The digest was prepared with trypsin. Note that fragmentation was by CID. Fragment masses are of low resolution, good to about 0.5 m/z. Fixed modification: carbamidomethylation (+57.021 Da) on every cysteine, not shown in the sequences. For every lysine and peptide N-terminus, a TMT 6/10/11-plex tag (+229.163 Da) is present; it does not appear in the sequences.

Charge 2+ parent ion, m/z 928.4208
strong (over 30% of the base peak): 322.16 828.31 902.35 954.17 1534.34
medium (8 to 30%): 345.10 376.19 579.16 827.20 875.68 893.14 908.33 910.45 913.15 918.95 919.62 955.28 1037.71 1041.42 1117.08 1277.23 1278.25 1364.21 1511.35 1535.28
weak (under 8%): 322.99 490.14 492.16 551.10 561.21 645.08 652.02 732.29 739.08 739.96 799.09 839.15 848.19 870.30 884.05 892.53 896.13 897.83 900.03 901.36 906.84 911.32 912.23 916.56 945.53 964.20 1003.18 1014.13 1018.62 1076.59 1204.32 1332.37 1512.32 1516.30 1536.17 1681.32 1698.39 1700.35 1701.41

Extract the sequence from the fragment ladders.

A precursor at m/z 928.4208 with charge 2+ means a neutral mass of 1854.827 Da.

y-ion series, C-terminus onward, starting at 19.018 (water plus a proton):
y2 322.16: +303.14 = a gap that fits F + R, or M(+15.99) + R (order open)
y(n) 652.02: +329.86 = a stretch of undetermined residues
y(n) 739.08: +87.06 = S
y(n) 902.35: +163.27 = Y
y(n) 1277.23: +374.88 = a stretch of undetermined residues
y(n) 1364.21: +86.98 = S
y(n) 1511.35: +147.14 = F
What is left from the last y ion to MH+: 344.48 = D with the terminal +229.16

b series, read from the N-terminus, beginning at a proton (1.007):
b1 345.10: +344.09 = D with the terminal +229.16
b2 492.16: +147.06 = F
b3 579.16: +87.00 = S
b5 839.15: +259.99 = a gap that fits E + M, or F + L/I, or L/I + M(+15.99), or P + Y (order open)
b6 954.17: +115.02 = D
b7 1117.08: +162.91 = Y
b8 1204.32: +87.24 = S
b9 1332.37: +128.05 = Q
b11 1534.34: +201.97 = a gap that fits A + M, or D + S, or T + T (order open)
b12 1681.32: +146.98 = F
Interval from the last b ion to the full peptide (MH+ less H2O): 156.50 = R

Putting the steps together: DFS[259.99]DYSQ[201.97]FR. This is not a full sequence.

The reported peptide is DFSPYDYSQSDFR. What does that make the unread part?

PY weighs 260.116, for the gap of 259.99.
SD weighs 202.059, for the gap of 201.97.
The whole peptide comes to 1854.826 Da, against 1854.827 measured.

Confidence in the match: 0.99
Peak identities:
| m/z | ion |
|---|---|
| 322.16 | y(2) |
| 345.10 | b(1) |
| 492.16 | b(2) |
| 551.10 | a(3) |
| 561.21 | b(3)-H2O |
| 579.16 | b(3) |
| 652.02 | y(5) |
| 739.08 | y(6) |
| 839.15 | b(5) |
| 884.05 | y(7)-H2O |
| 902.35 | y(7) |
| 918.95 | p-H2O 2+ |
| 954.17 | b(6) |
| 955.28 | b(6) M+1 |
| 1117.08 | b(7) |
| 1204.32 | b(8) |
| 1277.23 | y(10) |
| 1278.25 | y(10) M+1 |
| 1332.37 | b(9) |
| 1364.21 | y(11) |
| 1511.35 | y(12) |
| 1512.32 | y(12) M+1 |
| 1516.30 | b(11)-H2O |
| 1534.34 | b(11) |
| 1535.28 | b(11) M+1 |
| 1681.32 | b(12) |